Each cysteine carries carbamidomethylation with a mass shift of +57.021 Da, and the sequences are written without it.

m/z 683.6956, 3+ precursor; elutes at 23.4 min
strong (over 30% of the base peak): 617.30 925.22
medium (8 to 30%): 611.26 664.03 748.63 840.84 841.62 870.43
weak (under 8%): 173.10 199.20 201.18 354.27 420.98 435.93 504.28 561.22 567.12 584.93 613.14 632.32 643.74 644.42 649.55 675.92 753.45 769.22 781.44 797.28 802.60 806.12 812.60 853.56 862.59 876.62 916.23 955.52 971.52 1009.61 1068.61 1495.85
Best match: TVPAGKGEQIIDAHKEEAR - secure
Calculated mass: 2048.0651 Da
Error: -0.0 ppm
Intensity explained: 70%
Bonds covered: 11 of 18
Measured neutral mass: 2048.065 Da
Order not shown by the fragments: T1-V2, E8-I10, A13-H14, E16-R19
Peak annotations: 173.10 a2, 201.18 b2, 420.98 y7(2+), 504.28 y4, 561.22 y15(3+), 584.93 y16(3+), 611.26 b7, 617.30 y17(3+), 632.32 y5, 748.63 y13(2+), 812.60 y14(2+), 840.84 y15(2+), 876.62 y16(2+), 916.23 y17-H2O(2+), 925.22 y17(2+), 955.52 y8, 1068.61 y9, 1495.85 y13

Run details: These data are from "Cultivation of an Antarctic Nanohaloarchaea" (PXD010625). Experimental condition: run type: fraction series; organism: Candidatus Nanohaloarchaeum antarcticus with Halorubrum lacusprofundi (enrichment co-culture); material: cells (whole cell protein extract); extract: SDS-PAGE gel slice, in-gel trypsin digest; fraction: gel slice 95-175 kDa. The sample was digested using trypsin. MS used: Orbitrap Fusion Lumos. Fragments were measured at unit resolution, so match them within 0.5 m/z.